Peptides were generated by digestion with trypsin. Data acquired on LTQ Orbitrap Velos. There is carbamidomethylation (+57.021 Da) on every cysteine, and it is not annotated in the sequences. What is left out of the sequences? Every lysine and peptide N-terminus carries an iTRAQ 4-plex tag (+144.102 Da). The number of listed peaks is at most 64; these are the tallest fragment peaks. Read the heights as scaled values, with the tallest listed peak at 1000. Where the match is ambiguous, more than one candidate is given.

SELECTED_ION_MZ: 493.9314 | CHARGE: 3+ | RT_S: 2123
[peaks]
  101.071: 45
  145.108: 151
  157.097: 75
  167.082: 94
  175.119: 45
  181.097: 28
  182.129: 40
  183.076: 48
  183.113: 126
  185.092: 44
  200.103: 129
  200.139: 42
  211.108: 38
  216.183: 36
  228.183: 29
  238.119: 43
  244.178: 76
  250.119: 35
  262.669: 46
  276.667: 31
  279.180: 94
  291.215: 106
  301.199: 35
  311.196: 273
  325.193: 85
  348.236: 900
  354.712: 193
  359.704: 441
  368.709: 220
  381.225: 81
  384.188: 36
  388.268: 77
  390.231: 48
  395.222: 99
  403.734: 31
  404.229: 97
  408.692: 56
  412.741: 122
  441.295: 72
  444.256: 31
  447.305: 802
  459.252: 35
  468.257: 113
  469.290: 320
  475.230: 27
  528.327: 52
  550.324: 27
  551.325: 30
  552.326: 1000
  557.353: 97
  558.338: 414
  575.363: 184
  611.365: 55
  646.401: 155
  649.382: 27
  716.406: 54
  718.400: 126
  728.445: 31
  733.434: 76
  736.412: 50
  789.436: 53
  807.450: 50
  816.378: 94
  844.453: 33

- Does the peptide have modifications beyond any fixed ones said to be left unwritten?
  Yes (phosphorylation on T5).

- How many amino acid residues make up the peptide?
  12 residues long.

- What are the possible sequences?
  VGPAT[Phospho]PSAQVGK
Confidence: 99%
Runners-up: none close

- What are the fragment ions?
  101.071 [immonium Q]; 145.108 [cleaved tag]; 157.097 [int. VG]; 167.082 [int. PS-H2O]; 185.092 [int. PS]; 200.103 [int. AQ]; 216.183 [a1]; 244.178 [b1]; 291.215 [y1]; 301.199 [b2]; 348.236 [y2]; 384.188 [int. PSAQ]; 441.295 [a4]; 447.305 [y3]; 469.290 [b4]; 552.326 [b5-H3PO4]; 557.353 [y4-H2O]; 558.338 [y4-NH3]; 575.363 [y4]; 646.401 [y5]; 649.382 [b6-H3PO4]; 716.406 [y6-NH3]; 733.434 [y6]; 736.412 [b7-H3PO4]; 807.450 [b8-H3PO4]; 816.378 [b7-H2O]